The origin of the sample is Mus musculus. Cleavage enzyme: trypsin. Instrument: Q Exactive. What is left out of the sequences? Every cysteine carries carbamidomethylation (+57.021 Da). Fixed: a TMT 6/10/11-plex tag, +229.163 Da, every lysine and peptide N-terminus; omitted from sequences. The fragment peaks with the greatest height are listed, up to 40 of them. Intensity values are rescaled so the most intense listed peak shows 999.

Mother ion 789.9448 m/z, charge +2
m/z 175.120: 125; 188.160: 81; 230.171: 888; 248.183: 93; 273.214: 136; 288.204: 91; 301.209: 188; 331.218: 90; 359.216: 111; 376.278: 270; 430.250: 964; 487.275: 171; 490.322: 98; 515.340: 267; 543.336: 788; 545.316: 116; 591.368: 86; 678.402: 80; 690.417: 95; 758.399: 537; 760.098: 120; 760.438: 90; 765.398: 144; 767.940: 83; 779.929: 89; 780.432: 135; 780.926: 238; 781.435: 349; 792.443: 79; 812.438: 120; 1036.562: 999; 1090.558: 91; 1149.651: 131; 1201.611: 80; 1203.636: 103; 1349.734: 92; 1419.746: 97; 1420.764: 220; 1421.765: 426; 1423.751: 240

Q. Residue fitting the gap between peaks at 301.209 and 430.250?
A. The residue matching the gap of 129.041 is glutamate (E), residue mass 129.043.

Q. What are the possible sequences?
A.
- AEIPFNSTNK [confident, 99%]

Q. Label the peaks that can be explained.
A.
intact tag	230.171
a1	273.214
b1	301.209
y1	376.278
b2	430.250
y2	490.322
a3	515.340
b3	543.336
y3	591.368
y4	678.402
prec-NH3^2+	781.435
y5	792.443
y7	1036.562
y8	1149.651
b9	1203.636

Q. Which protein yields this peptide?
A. Sodium/potassium-transporting ATPase subunit alpha-2 (Atp1a2, Q6PIE5), residues 476 to 485 (shared; other genes: 3).

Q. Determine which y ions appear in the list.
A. y1, y2, y3, y4, y5, y7 and y8.